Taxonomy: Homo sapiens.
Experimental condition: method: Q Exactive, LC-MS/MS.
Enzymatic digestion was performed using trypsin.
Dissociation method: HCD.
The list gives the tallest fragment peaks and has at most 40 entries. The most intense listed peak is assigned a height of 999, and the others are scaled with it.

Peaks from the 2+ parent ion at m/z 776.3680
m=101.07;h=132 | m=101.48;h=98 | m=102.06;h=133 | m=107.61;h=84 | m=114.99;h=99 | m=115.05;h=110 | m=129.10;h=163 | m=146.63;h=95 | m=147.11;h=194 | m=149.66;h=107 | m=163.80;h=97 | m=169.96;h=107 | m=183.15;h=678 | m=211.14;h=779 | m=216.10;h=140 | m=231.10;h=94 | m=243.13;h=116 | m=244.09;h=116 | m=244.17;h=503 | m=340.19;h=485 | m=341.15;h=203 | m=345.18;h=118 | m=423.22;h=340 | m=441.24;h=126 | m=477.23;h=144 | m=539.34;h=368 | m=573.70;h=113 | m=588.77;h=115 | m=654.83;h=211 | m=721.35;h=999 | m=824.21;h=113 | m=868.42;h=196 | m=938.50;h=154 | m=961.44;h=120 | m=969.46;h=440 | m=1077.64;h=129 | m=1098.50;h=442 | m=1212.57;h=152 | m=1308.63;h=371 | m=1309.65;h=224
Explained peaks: immonium Q (101.07), immonium E (102.06), b1 (115.05), y1-18 (129.10), y1 (147.11), a2 (216.10), b2 (244.09), EPL internal (340.19), b3 (341.15), y3-17 (345.18), y4 (477.23), y11^2 (654.83), y6 (721.35), y7 (868.42), y8 (969.46), y9 (1098.50), y11 (1308.63)
Interpretation: (carb)-AEPLETFPFDQSK
Conf.: confident, 99%
Mods: carbamylation on the N-terminus
Calculated monoisotopic mass: 1550.7253 Da
Error: -2.5 ppm
Matched intensity: 49%
Backbone bonds with an ion: 9 of 12
From protein: Sulfide:quinone oxidoreductase, mitochondrial (SQOR, Q9Y6N5)
Position in protein: 397-409
Taxon: Homo sapiens
Neutral mass: 1550.721 Da
Residues the ladder does not order: P8-F9, D10-S12